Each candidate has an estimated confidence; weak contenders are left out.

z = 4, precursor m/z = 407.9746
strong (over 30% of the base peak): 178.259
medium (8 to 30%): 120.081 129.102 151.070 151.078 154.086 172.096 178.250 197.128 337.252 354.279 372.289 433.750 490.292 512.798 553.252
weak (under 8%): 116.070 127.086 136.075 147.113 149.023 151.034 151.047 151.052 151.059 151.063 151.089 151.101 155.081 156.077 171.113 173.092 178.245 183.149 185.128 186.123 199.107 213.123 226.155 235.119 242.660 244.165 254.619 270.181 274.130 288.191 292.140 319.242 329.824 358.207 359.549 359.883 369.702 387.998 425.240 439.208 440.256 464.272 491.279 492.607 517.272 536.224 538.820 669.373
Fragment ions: 120.081: imm(F); 127.086: a2; 129.102: y1-H2O; 147.113: y1; 155.081: b2; 226.155: y2-H2O; 244.165: y2; 274.130: b3-H2O; 292.140: b3; 358.207: y4; 359.549: y10^3; 359.883: y10^3+i; 425.240: y8-NH3^2; 433.750: y8^2; 439.208: b4; 490.292: y9^2; 536.224: b5-NH3; 538.820: y10^2; 553.252: b5; 669.373: y12^2
Putative peptide: GPHFNPLSRKHGGPK - firm
Modified residues: none
Molecular formula: C73H113N25O18
Calculated mass: 1627.8695 Da
Mass error: -0.2 ppm
Share of listed intensity explained: 27%
Cleavages seen: 9 of 14
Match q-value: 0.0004
Protein: Superoxide dismutase [Cu-Zn] (SOD1, P00441)
Precursor neutral mass: 1627.869 Da
Order not fixed by the main ion series: G1-P2, S8-H11

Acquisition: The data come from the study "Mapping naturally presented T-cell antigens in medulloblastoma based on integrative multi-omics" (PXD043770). Sample from Homo sapiens. Conditions of this sample: material: brain tumor tissue; clinical group: medulloblastoma; extract: HLA class II immunoprecipitation (Tü39 and L243). The peptides went into the measurement without being digested by a protease. Instrument: Orbitrap Fusion Lumos; fragmentation: HCD.